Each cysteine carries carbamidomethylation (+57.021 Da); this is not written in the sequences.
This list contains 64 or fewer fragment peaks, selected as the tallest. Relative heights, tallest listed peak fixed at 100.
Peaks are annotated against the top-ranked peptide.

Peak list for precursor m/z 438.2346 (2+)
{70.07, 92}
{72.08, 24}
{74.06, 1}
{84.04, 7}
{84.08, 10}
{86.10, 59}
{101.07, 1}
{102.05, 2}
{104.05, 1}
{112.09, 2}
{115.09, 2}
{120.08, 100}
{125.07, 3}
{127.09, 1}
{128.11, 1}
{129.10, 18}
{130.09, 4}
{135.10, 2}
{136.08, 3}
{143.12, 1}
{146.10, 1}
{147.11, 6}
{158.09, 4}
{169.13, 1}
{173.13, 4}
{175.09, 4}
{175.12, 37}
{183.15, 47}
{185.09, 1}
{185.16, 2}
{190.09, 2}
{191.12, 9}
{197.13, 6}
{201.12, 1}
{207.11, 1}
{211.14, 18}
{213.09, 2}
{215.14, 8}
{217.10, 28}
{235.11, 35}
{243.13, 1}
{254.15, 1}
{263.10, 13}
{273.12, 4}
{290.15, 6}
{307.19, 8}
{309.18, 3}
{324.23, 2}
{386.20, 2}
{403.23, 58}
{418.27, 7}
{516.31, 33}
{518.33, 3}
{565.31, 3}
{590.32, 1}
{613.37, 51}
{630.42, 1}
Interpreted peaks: y1 +R at 175.12, y2 +D at 290.15, y3 +L at 403.23, y4 +I at 516.31, y5 +P at 613.37, y5++ at 307.19, b2 +FD at 263.10, y1-NH3 at 158.09, y2-NH3 at 273.12, y3-NH3 at 386.20, a2 at 235.11, internal PI-CO at 183.15, internal DP-CO at 185.09, internal PI at 211.14, internal DP at 213.09, internal PIL at 324.23, immonium P at 70.07, immonium L/I at 86.10, immonium R-NH3 at 112.09, immonium F at 120.08
Best match: FDPILDR 98%
PTMs: none | Calculated monoisotopic mass: 874.4549 Da | Share of listed intensity explained: 77% | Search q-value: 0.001 | Neutral mass: 874.455 Da

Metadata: The sample: organism: Helicobacter pylori. The digest was prepared with trypsin.